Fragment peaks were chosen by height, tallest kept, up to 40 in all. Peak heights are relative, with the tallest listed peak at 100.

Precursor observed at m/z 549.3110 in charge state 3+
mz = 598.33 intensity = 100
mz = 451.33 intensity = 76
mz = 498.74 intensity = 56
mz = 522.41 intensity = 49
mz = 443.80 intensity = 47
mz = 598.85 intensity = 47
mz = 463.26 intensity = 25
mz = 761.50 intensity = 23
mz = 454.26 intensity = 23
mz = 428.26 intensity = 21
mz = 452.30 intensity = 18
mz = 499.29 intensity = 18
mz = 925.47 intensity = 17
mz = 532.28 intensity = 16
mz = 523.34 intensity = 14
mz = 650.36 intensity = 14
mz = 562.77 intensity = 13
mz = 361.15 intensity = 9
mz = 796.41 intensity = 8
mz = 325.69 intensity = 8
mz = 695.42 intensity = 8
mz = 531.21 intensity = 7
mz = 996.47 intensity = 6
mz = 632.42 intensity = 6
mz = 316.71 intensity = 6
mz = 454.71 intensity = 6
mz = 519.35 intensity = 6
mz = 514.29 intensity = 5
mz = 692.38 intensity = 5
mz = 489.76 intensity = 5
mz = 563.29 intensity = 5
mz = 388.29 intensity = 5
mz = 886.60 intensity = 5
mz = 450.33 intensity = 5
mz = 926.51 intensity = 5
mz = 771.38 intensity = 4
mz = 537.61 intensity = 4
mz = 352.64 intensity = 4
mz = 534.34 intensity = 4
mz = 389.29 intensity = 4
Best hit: [+304.2071]-FGWTEAQAK[+304.2071]
Estimated confidence: 99%
Calculated monoisotopic mass: 1644.9121 Da
Backbone bonds with an ion: 6 of 8
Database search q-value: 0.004
Observed mass: 1644.911 Da
Interpreted peaks: 451.33 y1 | 522.41 y2 | 650.36 y3 | 325.69 y3^2+ | 361.15 y4^2+ | 695.42 b3 | 796.41 b4 | 925.47 b5 | 463.26 b5^2+ | 996.47 b6 | 498.74 b6^2+ | 562.77 b7^2+ | 632.42 y3-H2O | 454.26 b5-H2O^2+ | 489.76 b6-H2O^2+ | 523.34 y2 isotope | 926.51 b5 isotope

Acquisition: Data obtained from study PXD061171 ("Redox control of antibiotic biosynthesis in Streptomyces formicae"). Taxon: Streptomyces formicae. Sample conditions: material: whole-cell biomass; medium: SFM agar; time: 5 days growth. Peptides were generated by digestion with trypsin. Peptides were fragmented with CID and the spectra were recorded on Orbitrap Eclipse. Fragment masses are of low resolution, good to about 0.5 m/z.